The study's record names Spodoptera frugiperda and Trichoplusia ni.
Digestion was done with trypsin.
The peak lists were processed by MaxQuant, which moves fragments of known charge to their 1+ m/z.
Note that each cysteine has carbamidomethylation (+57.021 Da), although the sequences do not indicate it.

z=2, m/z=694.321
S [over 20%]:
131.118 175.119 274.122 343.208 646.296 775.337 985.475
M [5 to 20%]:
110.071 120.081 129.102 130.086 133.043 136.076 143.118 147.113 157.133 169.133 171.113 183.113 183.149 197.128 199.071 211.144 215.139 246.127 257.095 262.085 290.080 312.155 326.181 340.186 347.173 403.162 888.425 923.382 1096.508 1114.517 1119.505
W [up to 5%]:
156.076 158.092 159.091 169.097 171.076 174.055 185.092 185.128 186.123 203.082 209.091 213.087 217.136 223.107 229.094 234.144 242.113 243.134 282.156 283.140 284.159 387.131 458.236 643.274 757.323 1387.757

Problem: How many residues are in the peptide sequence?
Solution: Length: 12 residues.

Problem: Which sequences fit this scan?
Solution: {"ICEPIEGMDPAR": 0.99}

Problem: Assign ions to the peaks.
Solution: 175.119 y1, 343.208 y3, 458.236 y4, 646.296 y6, 775.337 y7, 888.425 y8, 985.475 y9, 1114.517 y10, 274.122 b2, 403.162 b3, 158.092 y1-NH3, 326.181 y3-NH3, 757.323 y7-H2O, 1096.508 y10-H2O, 246.127 a2, 169.097 internal-PA, 183.149 internal-PI-CO, 185.092 internal-DP-CO, 211.144 internal-PI, 213.087 internal-DP, 215.139 internal-IE-CO, 243.134 internal-IE, 262.085 internal-CE-CO, 290.080 internal-CE, 340.186 internal-EPI, 387.131 internal-CEP, 643.274 internal-PIEGMD, 133.043 C(cam) immonium